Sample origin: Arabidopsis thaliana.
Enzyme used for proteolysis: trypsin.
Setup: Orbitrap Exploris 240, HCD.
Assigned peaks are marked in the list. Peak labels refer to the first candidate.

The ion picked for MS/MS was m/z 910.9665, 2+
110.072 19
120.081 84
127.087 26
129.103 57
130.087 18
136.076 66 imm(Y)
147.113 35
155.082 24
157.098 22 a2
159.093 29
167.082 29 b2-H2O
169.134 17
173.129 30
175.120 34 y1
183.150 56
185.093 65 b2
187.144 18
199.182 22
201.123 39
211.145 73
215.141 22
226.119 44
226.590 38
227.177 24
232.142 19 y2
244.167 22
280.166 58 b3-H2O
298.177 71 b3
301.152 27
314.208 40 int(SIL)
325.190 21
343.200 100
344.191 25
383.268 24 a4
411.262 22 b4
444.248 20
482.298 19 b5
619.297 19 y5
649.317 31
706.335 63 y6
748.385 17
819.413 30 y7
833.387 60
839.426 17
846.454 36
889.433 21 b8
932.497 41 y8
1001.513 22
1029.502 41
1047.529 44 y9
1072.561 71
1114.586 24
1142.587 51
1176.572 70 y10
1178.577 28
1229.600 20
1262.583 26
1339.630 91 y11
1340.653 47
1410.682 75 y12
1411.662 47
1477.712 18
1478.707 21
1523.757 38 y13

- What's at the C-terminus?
  Arginine, i.e. R.

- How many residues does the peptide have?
  A total of 16 residues.

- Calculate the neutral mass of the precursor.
  1819.918 Da, where the mass equals 2 times (m/z − 1.00728).

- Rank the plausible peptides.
  - PSILAYEDLISQC[Carbamidomethyl]VGR [99%]